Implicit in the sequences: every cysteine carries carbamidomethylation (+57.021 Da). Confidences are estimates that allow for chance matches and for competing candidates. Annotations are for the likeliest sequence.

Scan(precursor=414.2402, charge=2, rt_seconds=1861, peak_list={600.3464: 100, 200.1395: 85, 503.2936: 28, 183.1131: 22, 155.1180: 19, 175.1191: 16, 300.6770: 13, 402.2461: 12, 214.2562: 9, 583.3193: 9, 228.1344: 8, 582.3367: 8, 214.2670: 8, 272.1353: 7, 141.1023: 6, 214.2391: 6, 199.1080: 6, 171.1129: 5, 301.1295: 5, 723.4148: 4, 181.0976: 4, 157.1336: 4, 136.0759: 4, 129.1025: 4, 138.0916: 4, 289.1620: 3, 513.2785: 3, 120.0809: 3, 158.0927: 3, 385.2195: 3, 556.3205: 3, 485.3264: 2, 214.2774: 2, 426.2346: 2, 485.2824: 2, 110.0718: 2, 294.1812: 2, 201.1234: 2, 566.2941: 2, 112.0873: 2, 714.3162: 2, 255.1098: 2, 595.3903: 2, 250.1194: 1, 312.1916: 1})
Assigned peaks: y1 (175.1191) | y2 (289.1620) | y3 (402.2461) | y4 (503.2936) | y5 (600.3464) | y5^2 (300.6770) | b2 (228.1344) | b4 (426.2346) | y1-17 (158.0927) | y2-17 (272.1353) | y3-17 (385.2195) | y4-18 (485.2824) | y5-18 (582.3367) | y5-17 (583.3193) | a2 (200.1395) | internal PT-28 (171.1129) | internal PT-18 (181.0976) | internal PT (199.1080) | internal LPT-18 (294.1812) | internal LPT (312.1916) | imm(R-17) (112.0873)
Interpretation: NLPTINR (98%)
Calculated monoisotopic mass: 826.4661 Da
Error: -0.3 ppm
Matched intensity: 73%
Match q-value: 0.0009
Observed mass: 826.466 Da

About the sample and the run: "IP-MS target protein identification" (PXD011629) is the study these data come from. Sample details: material: SDS-PAGE gel band of immunoprecipitate; treatment: immunoprecipitation with monoclonal antibody; extract: antibody pull-down, in-gel digest. The proteins underwent trypsin digestion. The peptide ions were fragmented by HCD.